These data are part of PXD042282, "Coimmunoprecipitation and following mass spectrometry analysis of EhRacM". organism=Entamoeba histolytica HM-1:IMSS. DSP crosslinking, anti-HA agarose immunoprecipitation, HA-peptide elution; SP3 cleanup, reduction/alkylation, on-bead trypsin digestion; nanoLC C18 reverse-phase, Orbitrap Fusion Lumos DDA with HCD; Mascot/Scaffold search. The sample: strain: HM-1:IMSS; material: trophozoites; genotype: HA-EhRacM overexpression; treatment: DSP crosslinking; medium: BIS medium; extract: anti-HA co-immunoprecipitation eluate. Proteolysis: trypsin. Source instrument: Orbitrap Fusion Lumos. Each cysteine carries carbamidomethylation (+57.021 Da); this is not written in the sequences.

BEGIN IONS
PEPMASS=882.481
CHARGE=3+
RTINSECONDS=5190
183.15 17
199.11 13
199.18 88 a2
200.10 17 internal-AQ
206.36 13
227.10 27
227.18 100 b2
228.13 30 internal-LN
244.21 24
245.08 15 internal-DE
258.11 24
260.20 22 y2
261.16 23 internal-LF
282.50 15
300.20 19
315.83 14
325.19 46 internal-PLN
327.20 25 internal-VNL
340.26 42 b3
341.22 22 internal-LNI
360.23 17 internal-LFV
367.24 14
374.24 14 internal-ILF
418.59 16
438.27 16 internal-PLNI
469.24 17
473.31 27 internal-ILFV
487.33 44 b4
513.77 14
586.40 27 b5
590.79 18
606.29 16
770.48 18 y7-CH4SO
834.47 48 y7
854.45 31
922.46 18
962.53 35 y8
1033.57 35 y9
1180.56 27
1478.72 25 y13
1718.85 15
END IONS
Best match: IILFVGSPLNINSDEAQTM(ox)VNLLK
Est. probability: 90%
Other contenders: none
Molecular formula: C118H197N29O37S; Intensity explained: 68%; Cleavages seen: 9 of 23; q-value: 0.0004; From protein: Proteasome regulatory subunit, putative (EHI_005870, C4M2M2); Position in protein: 109-132; Organism: Entamoeba histolytica; Order not shown by the fragments: G6-I11, N12-E15, T18-L22, L23-K24